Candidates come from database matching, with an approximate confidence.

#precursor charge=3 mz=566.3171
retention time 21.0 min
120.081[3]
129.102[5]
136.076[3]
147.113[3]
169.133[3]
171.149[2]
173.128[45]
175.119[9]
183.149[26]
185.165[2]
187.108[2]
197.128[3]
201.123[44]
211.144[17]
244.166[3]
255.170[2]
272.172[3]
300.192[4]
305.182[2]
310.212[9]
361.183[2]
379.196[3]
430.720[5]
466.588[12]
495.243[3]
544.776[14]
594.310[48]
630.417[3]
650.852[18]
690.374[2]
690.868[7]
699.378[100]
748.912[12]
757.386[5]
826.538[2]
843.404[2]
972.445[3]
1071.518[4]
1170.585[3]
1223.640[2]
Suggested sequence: SLVPIVVEQTNRGER
Est. probability: 99%
PTMs: none | Chemical formula: C72H125N23O24 | Calculated monoisotopic mass: 1695.9268 Da | Error: +1.6 ppm | Explained intensity: 90% | Cleavages seen: 9 of 14 | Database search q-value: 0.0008 | Measured neutral mass: 1695.929 Da
What each peak is: int. VP-28 (169.133); a(2) (173.128); y(1) (175.119); int. PI-28 (183.149); int. VP (197.128); b(2) (201.123); int. PI (211.144); b(3) (300.192); int. LVP (310.212); y(3) (361.183); y(7)^2+ (430.720); y(12)^3+ (466.588); y(8)^2+ (495.243); y(9)^2+ (544.776); y(10)^2+ (594.310); y(11)^2+ (650.852); y(12)-18^2+ (690.374); y(12)-17^2+ (690.868); y(12)^2+ (699.378); y(13)^2+ (748.912); y(7)-17 (843.404); y(8)-17 (972.445); y(9)-17 (1071.518); y(10)-17 (1170.585)

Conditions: A cellulose-degrading, methane-producing microbial consortium (SEM1b) enriched from a biogas reactor was grown on spruce cellulose and sampled over its life cycle at eight time points in triplicate flasks. Metaproteomics, with metatranscriptomics and metabolomics, was used to estimate absolute protein and RNA levels and protein-to-RNA ratios per population over time. Experimental condition: organism: SEM1b microbial consortium (Ruminiclostridium thermocellum, Coprothermobacter proteolyticus, Methanothermobacter thermautotrophicus and others); material: cells from culture; medium: spruce cellulose medium; time: 13 h. Digestion was done with trypsin. Instrument: Q Exactive, HCD.